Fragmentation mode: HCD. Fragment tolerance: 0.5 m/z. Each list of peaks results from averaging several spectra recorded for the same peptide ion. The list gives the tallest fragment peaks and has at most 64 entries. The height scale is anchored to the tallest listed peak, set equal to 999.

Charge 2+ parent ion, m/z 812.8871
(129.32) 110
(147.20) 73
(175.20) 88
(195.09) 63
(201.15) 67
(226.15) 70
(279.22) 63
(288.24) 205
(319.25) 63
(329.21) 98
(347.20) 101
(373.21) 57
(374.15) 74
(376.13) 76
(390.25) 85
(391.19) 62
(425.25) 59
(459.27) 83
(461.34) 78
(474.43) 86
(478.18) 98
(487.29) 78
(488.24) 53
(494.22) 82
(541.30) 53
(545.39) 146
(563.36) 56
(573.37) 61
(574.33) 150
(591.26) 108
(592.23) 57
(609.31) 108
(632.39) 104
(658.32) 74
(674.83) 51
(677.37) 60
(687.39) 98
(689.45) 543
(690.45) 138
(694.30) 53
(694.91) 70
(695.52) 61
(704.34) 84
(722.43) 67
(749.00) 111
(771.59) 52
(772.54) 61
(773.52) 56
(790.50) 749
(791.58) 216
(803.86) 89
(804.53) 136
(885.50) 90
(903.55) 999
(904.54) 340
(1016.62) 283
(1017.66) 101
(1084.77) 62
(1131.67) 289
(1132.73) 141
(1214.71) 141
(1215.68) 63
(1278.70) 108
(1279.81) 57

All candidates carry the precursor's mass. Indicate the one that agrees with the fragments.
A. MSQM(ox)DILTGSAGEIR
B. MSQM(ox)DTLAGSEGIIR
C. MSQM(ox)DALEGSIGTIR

Option A: MSQM(ox)DILTGSAGEIR. How many b and y ions match? 16 for A, 10 for B and 9 for C.

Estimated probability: 99%
Peak assignments:
m/z 175.20: y1
m/z 201.15: b2-H2O
m/z 288.24: y2
m/z 319.25: a3
m/z 329.21: b3-H2O
m/z 347.20: b3
m/z 474.43: y4
m/z 494.22: b4
m/z 545.39: y5
m/z 591.26: b5-H2O
m/z 609.31: b5
m/z 632.39: y6
m/z 689.45: y7
m/z 690.45: y7 iso1
m/z 694.30: a6
m/z 694.91: y13-H2O^2
m/z 704.34: b6-H2O
m/z 722.43: b6
m/z 772.54: y8-H2O
m/z 790.50: y8
m/z 791.58: y8 iso1
m/z 803.86: prec-H2O^2
m/z 885.50: y9-H2O
m/z 903.55: y9
m/z 904.54: y9 iso1
m/z 1016.62: y10
m/z 1017.66: y10 iso1
m/z 1131.67: y11
m/z 1132.73: y11 iso1
m/z 1278.70: y12
m/z 1279.81: y12 iso1